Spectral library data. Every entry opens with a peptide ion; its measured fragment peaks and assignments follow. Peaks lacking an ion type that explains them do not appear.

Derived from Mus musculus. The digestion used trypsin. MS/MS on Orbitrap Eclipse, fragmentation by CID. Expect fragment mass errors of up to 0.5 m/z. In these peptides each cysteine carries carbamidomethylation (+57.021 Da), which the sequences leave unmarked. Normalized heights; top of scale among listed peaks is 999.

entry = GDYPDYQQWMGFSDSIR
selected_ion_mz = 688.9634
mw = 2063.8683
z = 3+
(336.1 138) "b3";
(456.7 132) "y8²⁺";
(473.2 77) "y4-NH3";
(490.2 131) "y4";
(549.7 265) "y9²⁺";
(577.3 703) "y5";
(578.4 93) "y5 isotope";
(613.8 639) "y10²⁺";
(642.7 523) "b10²⁺";
(662.4 88) "b11-H2O²⁺";
(671.7 80) "b11²⁺";
(677.7 699) "y11²⁺";
(711.3 261) "b6";
(724.5 170) "y6";
(744.7 143) "b12²⁺";
(759.3 79) "y12²⁺";
(781.4 999) "y7";
(782.4 170) "y7 isotope";
(788.3 79) "b13²⁺";
(816.8 125) "y13²⁺";
(839.4 261) "b7";
(865.3 506) "y14²⁺";
(912.4 231) "y8";
(967.4 184) "b8";
(1153.5 73) "b9";
(1341.5 78) "b11"
ID confidence: secure, 99%

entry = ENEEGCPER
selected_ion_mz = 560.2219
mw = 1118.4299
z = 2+
(227.1 63) "b2-NH3";
(355.2 62) "b3-H2O";
(373.1 73) "b3";
(401.2 999) "y3";
(402.2 107) "y3 isotope";
(484.1 147) "b4-H2O";
(495.8 138) "y8²⁺";
(502.3 177) "b4";
(551.6 523) "parent-H2O²⁺";
(618.3 213) "y5";
(701.2 265) "b6-H2O";
(747.2 126) "y6";
(876.4 169) "y7"
ID confidence: secure, 99%